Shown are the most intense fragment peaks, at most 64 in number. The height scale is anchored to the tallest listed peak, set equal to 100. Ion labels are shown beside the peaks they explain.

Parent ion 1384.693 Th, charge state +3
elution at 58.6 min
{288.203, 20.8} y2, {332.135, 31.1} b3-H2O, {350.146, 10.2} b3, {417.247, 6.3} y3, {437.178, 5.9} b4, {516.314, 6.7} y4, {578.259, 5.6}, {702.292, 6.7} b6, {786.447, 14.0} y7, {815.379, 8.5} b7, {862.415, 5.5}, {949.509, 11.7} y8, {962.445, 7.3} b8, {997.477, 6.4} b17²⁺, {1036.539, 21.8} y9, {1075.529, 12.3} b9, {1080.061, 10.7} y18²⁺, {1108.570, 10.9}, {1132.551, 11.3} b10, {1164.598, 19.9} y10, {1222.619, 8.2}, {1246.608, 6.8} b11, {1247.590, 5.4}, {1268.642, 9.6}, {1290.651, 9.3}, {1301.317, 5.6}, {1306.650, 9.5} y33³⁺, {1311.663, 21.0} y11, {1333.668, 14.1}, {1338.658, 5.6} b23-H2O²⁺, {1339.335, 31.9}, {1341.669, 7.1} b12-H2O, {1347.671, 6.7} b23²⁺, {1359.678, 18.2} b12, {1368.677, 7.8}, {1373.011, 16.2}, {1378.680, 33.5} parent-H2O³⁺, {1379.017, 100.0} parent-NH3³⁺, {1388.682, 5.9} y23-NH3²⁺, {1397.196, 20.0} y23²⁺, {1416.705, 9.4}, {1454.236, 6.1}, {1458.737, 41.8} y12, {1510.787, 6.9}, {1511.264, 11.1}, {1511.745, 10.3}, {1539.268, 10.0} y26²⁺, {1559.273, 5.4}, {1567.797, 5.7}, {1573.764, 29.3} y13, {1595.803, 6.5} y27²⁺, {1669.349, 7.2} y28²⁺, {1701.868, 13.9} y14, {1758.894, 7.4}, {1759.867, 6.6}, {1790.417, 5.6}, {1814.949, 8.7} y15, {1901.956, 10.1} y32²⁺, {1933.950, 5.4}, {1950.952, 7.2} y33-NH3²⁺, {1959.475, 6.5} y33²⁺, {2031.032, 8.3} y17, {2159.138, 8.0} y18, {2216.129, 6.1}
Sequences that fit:
1) HPDSHQLFIGNLPH(+57.02)EVDKSELKDFFQSYGNVVELR (confidence 0.35)
2) HPDSHQLFIGNLPHEVD(+57.02)KSELKDFFQSYGNVVELR (confidence 0.15)
3) HPDSHQLFIGNLPHEVDK(+57.02)SELKDFFQSYGNVVELR (confidence 0.10)
4) HPDSHQLFIGNLPHE(+57.02)VDKSELKDFFQSYGNVVELR (confidence 0.10)

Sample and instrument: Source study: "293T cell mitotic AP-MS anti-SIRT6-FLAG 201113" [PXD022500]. In terms of species, the sample is from Homo sapiens. The study asks how SIRT6 and the anaphase-promoting complex (APC/C) regulate each other during mitosis. HEK293T cells stably expressing FLAG-tagged SIRT6 or an empty vector were arrested in mitosis with paclitaxel, and anti-FLAG immunoprecipitates were analysed by affinity purification mass spectrometry to find SIRT6 interaction partners. Experimental condition: strain: HEK293T; material: cells; treatment: paclitaxel (mitotic arrest); time: mitosis; medium: DMEM with 10% fetal bovine serum; extract: anti-FLAG immunoprecipitation, in-gel digest. Digested with trypsin. Mass spectrometer: Q Exactive HF. Fragmentation method: HCD.